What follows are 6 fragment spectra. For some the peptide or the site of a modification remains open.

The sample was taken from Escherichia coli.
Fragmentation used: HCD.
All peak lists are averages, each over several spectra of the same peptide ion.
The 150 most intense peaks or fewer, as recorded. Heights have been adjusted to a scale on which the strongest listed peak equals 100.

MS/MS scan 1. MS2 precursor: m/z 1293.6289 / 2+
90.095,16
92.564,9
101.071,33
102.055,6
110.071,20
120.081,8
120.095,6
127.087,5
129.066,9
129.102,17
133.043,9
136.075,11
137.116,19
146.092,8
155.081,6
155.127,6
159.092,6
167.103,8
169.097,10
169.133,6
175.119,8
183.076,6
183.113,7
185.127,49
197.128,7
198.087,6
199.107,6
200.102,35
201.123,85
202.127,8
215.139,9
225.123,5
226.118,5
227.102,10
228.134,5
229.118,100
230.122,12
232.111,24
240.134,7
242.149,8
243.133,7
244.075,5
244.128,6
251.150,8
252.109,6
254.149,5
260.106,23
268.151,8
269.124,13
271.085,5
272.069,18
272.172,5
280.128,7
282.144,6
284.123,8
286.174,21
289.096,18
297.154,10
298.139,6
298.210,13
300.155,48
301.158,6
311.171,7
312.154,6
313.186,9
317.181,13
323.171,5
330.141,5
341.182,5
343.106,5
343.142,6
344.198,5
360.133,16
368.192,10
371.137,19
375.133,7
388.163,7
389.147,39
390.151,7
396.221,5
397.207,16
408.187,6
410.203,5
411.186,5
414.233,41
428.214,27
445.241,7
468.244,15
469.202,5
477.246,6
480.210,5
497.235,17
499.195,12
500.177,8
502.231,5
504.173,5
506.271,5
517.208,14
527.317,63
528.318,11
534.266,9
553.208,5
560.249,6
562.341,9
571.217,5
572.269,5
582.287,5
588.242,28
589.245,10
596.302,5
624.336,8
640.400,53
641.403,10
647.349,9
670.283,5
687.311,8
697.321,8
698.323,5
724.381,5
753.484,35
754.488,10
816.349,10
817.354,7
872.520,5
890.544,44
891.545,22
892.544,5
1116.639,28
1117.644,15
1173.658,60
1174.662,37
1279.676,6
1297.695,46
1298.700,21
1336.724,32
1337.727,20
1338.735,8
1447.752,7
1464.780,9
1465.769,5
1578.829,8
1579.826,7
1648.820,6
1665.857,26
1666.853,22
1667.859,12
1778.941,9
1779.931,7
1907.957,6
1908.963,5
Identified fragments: 175.119 y1 | 229.118 b2 | 300.155 b3 | 428.214 b4 | 588.242 b5 | 687.311 b6 | 816.349 b7 | 282.144 b3-H2O | 410.203 b4-H2O | 411.186 b4-NH3 | 571.217 b5-NH3 | 670.283 b6-NH3 | 201.123 a2 | 560.249 a5 | 284.123 int(GPE) | 313.186 int(LAQ) | 360.133 int(AQC(+57.02)) | 371.137 int(C(+57.02)VE-H2O) | 388.163 int(QC(+57.02)V) | 389.147 int(C(+57.02)VE) | 477.246 int(PEHL) | 502.231 int(C(+57.02)VEI) | 517.208 int(QC(+57.02)VE) | 101.071 Q immonium | 102.055 E immonium | 110.071 H immonium | 133.043 C(cam) immonium | 136.075 Y immonium | 202.127 a2 M+1 | 230.122 b2 M+1 | 301.158 b3 M+1 | 390.151 int(C(+57.02)VE) M+1 | 589.245 b5 M+1 | 817.354 b7 M+1
Sequences that fit:
1) DLAQC(+57.02)VEISN(+0.98)Q(+0.98)YGPEHLIIQTR, 0.30
2) DLAQC(+57.02)VEISN(+0.98)QYGPEHLIIQ(+0.98)TR, 0.30
3) DLAQC(+57.02)VEISNQ(+0.98)YGPEHLIIQ(+0.98)TR, 0.25

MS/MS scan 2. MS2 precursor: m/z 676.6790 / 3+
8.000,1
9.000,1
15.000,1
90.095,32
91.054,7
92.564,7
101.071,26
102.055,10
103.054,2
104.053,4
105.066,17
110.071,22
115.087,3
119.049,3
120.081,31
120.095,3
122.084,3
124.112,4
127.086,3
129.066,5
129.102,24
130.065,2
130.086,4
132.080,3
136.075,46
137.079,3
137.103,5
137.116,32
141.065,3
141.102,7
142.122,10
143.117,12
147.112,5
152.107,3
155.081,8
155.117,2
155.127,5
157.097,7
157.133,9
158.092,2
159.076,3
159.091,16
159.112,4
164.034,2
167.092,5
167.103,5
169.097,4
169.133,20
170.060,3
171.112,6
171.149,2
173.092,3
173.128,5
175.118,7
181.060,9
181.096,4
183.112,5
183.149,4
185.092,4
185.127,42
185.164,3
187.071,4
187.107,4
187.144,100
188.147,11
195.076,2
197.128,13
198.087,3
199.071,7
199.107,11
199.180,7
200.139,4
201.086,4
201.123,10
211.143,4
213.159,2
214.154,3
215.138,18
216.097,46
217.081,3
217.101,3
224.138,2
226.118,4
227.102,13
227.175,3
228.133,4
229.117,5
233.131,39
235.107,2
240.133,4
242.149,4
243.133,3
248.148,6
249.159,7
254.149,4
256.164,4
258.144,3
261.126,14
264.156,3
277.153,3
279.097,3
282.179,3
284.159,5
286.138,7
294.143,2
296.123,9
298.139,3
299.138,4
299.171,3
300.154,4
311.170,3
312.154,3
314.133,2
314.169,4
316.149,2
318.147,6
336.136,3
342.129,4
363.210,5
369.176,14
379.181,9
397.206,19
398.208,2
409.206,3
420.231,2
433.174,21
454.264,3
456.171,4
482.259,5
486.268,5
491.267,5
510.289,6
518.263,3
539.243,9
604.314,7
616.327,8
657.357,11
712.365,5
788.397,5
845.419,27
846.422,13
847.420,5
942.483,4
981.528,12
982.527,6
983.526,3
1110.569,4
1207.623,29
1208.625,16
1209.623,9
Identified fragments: 185.127 y1 | 300.154 y2 | 397.206 y3 | 199.107 y3^2 | 510.289 y4 | 657.357 y5 | 788.397 y6 | 845.419 y7 | 981.528 y8 | 491.267 y8^2 | 1110.569 y9 | 1207.623 y10 | 604.314 y10^2 | 215.138 b2 | 482.259 y8-H2O^2 | 197.128 b2-H2O | 284.159 b3-H2O | 187.144 a2 | 336.136 int(GMF) | 342.129 int(DPE) | 363.210 int(PEK(+8.01)) | 420.231 int(PEK(+8.01)G) | 101.071 Q immonium | 102.055 E immonium | 104.053 M immonium | 120.081 F immonium | 136.075 Y immonium | 137.079 Y immonium M+1 | 188.147 a2 M+1 | 398.208 y3 M+1 | 846.422 y7 M+1 | 847.420 y7 M+2 | 982.527 y8 M+1 | 983.526 y8 M+2 | 1208.625 y10 M+1 | 1209.623 y10 M+2
Sequences that fit:
1) TISQLYDPEK(+8.01)GMFLPDR(+10.01), 0.99
Explained intensity: 41%

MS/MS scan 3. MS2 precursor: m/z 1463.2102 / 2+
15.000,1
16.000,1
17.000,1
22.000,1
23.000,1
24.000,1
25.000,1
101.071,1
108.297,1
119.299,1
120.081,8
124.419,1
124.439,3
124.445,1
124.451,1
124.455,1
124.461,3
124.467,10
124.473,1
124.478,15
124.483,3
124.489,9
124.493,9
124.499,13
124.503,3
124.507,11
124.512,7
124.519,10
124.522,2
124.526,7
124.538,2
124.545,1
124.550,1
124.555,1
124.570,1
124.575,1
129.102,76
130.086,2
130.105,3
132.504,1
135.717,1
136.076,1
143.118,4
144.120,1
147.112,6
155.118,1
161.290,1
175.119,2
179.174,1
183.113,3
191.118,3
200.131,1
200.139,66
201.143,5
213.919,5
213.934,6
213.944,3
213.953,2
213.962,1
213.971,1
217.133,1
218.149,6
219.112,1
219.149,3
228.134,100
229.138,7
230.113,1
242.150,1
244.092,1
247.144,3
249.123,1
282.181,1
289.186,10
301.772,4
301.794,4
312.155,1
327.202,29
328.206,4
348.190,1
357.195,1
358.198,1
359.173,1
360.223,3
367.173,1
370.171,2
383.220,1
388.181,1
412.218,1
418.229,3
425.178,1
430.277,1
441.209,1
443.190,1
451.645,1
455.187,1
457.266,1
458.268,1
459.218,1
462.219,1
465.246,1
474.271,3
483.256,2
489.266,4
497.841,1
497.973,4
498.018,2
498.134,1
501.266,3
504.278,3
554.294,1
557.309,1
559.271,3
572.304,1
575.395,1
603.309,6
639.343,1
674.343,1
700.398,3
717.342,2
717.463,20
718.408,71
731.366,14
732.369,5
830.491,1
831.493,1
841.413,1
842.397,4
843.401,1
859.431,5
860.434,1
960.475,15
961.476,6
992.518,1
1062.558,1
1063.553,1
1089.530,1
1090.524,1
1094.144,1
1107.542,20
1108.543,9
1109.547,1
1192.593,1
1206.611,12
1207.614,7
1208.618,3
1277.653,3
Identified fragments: 147.112 y1 | 218.149 y2 | 289.186 y3 | 418.229 y4 | 489.266 y5 | 603.309 y6 | 674.343 y7 | 731.366 y8 | 859.431 y9 | 960.475 y10 | 1107.542 y11 | 1206.611 y12 | 1277.653 y13 | 230.113 b3 | 129.102 y1-H2O | 130.086 y1-NH3 | 200.139 y2-H2O | 841.413 y9-H2O | 842.397 y9-NH3 | 1089.530 y11-H2O | 101.071 a2 | 120.081 F immonium | 130.105 y1-H2O M+1 | 201.143 y2-H2O M+1 | 732.369 y8 M+1 | 843.401 y9-NH3 M+1 | 860.434 y9 M+1 | 961.476 y10 M+1 | 1090.524 y11-H2O M+1 | 1108.543 y11 M+1 | 1109.547 y11 M+2 | 1207.614 y12 M+1 | 1208.618 y12 M+2
Sequences that fit:
1) GATVLPH(+79.97)GTGRS(+79.97)VRVAVFTQGANAEAAK, 0.45
2) GATVLPH(+79.97)GT(+79.97)GRSVRVAVFTQGANAEAAK, 0.30
3) GAT(+79.97)VLPH(+79.97)GTGRSVRVAVFTQGANAEAAK, 0.20

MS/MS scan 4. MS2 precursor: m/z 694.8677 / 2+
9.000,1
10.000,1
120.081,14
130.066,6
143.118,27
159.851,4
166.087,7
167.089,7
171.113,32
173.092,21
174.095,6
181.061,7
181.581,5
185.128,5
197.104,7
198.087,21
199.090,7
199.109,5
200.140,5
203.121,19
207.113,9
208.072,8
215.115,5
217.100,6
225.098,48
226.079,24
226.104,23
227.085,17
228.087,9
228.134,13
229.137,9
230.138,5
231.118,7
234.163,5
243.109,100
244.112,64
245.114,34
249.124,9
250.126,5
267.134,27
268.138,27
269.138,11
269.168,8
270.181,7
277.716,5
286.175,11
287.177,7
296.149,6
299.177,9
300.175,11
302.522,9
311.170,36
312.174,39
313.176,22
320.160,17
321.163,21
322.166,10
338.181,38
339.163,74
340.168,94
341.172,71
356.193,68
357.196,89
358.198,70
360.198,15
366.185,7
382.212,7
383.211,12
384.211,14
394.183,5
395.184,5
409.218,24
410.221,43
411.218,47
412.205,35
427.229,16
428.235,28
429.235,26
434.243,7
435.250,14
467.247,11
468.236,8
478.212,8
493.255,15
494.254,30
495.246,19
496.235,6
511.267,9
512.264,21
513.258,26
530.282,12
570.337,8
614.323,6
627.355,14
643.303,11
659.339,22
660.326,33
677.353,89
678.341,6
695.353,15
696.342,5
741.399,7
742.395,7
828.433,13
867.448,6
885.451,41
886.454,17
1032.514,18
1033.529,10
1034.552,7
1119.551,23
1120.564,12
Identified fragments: 360.198 y4 | 570.337 y6 | 627.355 y7 | 741.399 y8 | 828.433 y9 | 885.451 y10 | 1032.514 y11 | 1119.551 y12 | 171.113 b2 | 270.181 b3 | 215.115 y2-NH3 | 867.448 y10-H2O | 143.118 a2 | 120.081 F immonium | 886.454 y10 M+1 | 1033.529 y11 M+1 | 1120.564 y12 M+1
Sequences that fit:
1) AVVSFGSNGPIGAGR, 0.90
Explained intensity: 12%

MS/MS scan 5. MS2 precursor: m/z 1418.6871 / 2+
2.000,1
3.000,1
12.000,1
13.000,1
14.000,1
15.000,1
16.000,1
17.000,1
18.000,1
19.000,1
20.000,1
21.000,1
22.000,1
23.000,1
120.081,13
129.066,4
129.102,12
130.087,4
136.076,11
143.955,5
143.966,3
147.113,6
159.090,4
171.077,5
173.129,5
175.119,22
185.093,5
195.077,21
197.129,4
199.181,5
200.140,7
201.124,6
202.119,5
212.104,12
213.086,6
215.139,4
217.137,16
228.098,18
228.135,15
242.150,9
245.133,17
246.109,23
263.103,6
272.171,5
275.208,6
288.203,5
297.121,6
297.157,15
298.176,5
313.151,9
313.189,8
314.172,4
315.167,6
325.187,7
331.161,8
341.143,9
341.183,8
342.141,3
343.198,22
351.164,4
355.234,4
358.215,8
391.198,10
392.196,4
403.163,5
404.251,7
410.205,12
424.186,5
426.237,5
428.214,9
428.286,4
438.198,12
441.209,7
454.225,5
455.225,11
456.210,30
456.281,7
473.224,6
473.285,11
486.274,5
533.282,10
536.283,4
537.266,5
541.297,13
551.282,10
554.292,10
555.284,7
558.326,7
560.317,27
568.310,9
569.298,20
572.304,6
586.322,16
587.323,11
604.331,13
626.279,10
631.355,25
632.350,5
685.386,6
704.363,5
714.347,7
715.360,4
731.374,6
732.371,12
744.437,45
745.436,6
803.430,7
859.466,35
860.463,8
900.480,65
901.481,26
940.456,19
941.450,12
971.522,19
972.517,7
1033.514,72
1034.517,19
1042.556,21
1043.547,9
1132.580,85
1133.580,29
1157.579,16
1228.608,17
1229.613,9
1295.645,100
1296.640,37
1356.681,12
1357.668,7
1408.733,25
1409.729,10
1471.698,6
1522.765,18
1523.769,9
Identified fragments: 147.113 y1 | 275.208 y2 | 404.251 y3 | 604.331 y5 | 803.430 y7 | 900.480 y8 | 971.522 y9 | 1042.556 y10 | 1157.579 y11 | 1228.608 y12 | 1356.681 y14 | 1471.698 y15 | 331.161 b3 | 572.304 b6 | 685.386 b7 | 129.102 y1-H2O | 130.087 y1-NH3 | 586.322 y5-H2O | 715.360 y6-NH3 | 212.104 b2-H2O | 213.086 b2-NH3 | 313.151 b3-H2O | 441.209 b5-H2O | 554.292 b6-H2O | 555.284 b6-NH3 | 202.119 a2 | 242.150 int(GAL) | 297.157 int(PAQ) | 343.198 int(TGAL) | 355.234 int(GALI) | 626.279 int(PAQAEE) | 120.081 F immonium | 587.323 y5-H2O M+1 | 901.481 y8 M+1 | 972.517 y9 M+1 | 1043.547 y10 M+1 | 1229.613 y12 M+1 | 1357.668 y14 M+1
Sequences that fit:
1) TQTGALIM(+15.99)IFDSADGAADAAPAQAEEKK, 0.99
Explained intensity: 29%

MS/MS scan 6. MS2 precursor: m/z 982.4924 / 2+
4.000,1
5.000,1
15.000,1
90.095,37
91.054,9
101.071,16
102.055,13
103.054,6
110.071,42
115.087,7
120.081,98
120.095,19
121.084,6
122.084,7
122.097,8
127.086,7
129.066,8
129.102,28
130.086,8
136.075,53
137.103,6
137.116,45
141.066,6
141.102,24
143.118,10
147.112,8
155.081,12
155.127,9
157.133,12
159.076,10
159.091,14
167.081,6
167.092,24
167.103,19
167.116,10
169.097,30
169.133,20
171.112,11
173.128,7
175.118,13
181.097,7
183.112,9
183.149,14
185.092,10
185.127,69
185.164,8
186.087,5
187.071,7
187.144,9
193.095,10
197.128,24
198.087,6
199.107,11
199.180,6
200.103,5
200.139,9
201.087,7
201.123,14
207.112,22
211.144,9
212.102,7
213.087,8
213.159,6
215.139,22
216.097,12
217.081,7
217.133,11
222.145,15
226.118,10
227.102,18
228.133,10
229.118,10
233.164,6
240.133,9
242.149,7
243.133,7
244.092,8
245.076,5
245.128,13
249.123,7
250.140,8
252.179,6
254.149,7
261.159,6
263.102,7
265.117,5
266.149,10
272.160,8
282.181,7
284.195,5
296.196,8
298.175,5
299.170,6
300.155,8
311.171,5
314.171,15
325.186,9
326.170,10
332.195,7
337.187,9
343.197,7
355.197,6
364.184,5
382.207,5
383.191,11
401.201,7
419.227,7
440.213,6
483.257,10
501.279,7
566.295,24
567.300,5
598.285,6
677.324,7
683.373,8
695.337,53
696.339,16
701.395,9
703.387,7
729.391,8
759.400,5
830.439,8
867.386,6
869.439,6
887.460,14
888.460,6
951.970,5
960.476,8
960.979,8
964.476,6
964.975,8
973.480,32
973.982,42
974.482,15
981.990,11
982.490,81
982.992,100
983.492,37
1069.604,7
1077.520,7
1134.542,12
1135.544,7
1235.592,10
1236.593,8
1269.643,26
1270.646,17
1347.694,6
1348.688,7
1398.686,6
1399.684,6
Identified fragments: 185.127 y1 | 332.195 y2 | 419.227 y3 | 566.295 y4 | 695.337 y5 | 867.386 y7 | 1077.520 y9 | 1134.542 y10 | 1235.592 y11 | 382.207 b3 | 729.391 b6 | 830.439 b7 | 887.460 b8 | 1269.643 b12 | 1398.686 b13 | 167.116 y1-H2O | 677.324 y5-H2O | 701.395 a6 | 973.480 parent-H2O^2 | 973.982 parent-NH3^2 | 982.490 parent^2 | 254.149 int(LTG-H2O) | 272.160 int(LTG) | 325.186 int(GPLG) | 383.191 int(PLGD) | 102.055 E immonium | 120.081 F immonium | 121.084 F immonium M+1 | 567.300 y4 M+1 | 696.339 y5 M+1 | 888.460 b8 M+1 | 974.482 parent-NH3^2 M+1 | 982.992 parent^2 M+1 | 983.492 parent^2 M+2 | 1135.544 y10 M+1 | 1236.593 y11 M+1 | 1270.646 b12 M+1 | 1399.684 b13 M+1
Sequences that fit:
1) R(+10.01)TNFSLTGPLGDEFSFR(+10.01), 0.99
Explained intensity: 40%